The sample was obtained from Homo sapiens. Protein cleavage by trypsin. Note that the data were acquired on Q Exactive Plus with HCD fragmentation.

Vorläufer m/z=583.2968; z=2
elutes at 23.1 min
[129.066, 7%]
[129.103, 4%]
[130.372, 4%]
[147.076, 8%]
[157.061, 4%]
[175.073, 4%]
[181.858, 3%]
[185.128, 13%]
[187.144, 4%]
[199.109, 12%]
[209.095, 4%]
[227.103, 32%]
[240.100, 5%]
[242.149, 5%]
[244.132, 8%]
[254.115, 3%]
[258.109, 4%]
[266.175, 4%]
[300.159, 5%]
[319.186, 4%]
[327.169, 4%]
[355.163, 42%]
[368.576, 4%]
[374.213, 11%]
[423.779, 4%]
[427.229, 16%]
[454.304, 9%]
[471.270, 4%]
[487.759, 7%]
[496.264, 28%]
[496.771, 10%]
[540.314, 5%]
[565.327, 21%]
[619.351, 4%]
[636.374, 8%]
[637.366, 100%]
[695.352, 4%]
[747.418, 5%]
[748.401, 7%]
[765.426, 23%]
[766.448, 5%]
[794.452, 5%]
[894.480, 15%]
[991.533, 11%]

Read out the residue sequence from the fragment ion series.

The neutral mass is 1164.579 Da for the 2+ precursor at m/z 583.2968.

y ladder from the C-terminus, baseline water + proton = 19.018:
y1 185.128: +166.110 = R(+10.01)
y2 242.149: +57.021 = G
y4 427.229: +185.080 = tentatively A + N, or G + Q, order unknown
y5 540.314: +113.085 = L/I
y6 637.366: +97.052 = P
y7 765.426: +128.060 = Q
y9 991.533: +226.107 = tentatively E + P, order unknown
Remainder from the last y ion to MH+: 174.05 = tentatively A + C, or S + S, order unknown

The steps fix <gap 174.05><gap 226.107>QPL<gap 185.080>GR(+10), where a mass stands for residues that they leave open. Read L as L or I.

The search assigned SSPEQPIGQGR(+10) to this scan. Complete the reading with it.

174.05 = SS (calculated 174.064)
226.107 = PE (calculated 226.095)
185.080 = GQ (calculated 185.080)
The peptide's calculated mass is 1164.576 Da.

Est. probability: 0.99
Matched peaks: 185.128 (y1), 242.149 (y2), 427.229 (y4), 540.314 (y5), 637.366 (y6), 319.186 (y6^2+), 765.426 (y7), 991.533 (y9), 496.264 (y9^2+), 175.073 (b2), 748.401 (y7-NH3), 157.061 (b2-H2O), 254.115 (b3-H2O), 147.076 (a2), 244.132 (a3), 199.109 (internal-PE-CO), 209.095 (internal-PE-H2O), 227.103 (internal-PE), 240.100 (internal-EQ-H2O), 258.109 (internal-EQ), 355.163 (internal-PEQ)